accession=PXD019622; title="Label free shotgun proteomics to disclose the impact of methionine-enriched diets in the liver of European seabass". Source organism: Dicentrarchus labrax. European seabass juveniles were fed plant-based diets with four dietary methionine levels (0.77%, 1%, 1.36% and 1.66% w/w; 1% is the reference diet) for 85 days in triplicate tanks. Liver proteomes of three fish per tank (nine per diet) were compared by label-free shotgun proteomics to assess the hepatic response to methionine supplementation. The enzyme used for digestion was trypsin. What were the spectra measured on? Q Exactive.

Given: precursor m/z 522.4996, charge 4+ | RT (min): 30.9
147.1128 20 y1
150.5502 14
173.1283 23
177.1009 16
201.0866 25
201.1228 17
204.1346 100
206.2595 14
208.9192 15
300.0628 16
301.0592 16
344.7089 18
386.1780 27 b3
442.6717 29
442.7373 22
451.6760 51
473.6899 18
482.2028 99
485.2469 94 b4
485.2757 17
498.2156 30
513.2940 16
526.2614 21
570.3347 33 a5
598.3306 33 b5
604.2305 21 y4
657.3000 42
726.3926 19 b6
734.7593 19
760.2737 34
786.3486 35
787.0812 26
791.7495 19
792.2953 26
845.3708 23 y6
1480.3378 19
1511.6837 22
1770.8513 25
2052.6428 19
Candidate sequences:
* NRDVLQAETSQQLC[Carbamidomethyl]C[Carbamidomethyl]HK (good, 90%)
Modifications: carbamidomethylation on C14 and carbamidomethylation on C15; Calculated monoisotopic mass: 2085.9684 Da; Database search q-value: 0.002; Observed mass: 2085.969 Da; Residues the ladder does not order: N1-D3, A7-Q11, Q12-L13, C14-H16